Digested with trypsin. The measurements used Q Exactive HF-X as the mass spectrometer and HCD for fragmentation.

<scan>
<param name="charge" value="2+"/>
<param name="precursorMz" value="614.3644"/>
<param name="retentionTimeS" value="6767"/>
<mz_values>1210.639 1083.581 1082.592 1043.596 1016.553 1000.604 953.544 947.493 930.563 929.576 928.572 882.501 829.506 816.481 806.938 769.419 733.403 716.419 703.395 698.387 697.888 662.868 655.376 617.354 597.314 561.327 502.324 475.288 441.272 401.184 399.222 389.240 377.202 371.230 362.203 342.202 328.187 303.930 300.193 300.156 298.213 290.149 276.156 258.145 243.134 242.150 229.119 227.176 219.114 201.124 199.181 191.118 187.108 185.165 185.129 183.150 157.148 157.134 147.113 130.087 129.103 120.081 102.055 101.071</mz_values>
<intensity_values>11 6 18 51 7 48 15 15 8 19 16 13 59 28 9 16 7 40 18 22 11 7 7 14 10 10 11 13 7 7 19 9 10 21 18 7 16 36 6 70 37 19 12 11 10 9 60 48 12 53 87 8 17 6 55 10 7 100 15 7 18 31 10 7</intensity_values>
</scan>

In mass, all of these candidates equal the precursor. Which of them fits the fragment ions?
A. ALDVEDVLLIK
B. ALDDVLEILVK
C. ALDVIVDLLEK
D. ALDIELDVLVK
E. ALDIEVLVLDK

The answer is C, ALDVIVDLLEK. The counts of b and y ions that match are 7 for A, 5 for B, 12 for C, 6 for D and 5 for E.

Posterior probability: 0.99
Fragment ions: 147.113 y1, 276.156 y2, 389.240 y3, 502.324 y4, 617.354 y5, 716.419 y6, 829.506 y7, 928.572 y8, 1043.596 y9, 185.129 b2, 300.156 b3, 399.222 b4, 129.103 y1-H2O, 130.087 y1-NH3, 258.145 y2-H2O, 371.230 y3-H2O, 157.134 a2, 328.187 internal LDV, 342.202 internal DLL, 441.272 internal LDVI, 102.055 immonium E, 929.576 y8 isotope
Probably mixed in: LIALLEVLSQK/2 at m/z 613.89, with 227.176 b2, 298.213 b3, 362.203 y3, 475.288 y4, 703.395 y6, 816.481 y7, 1000.604 y9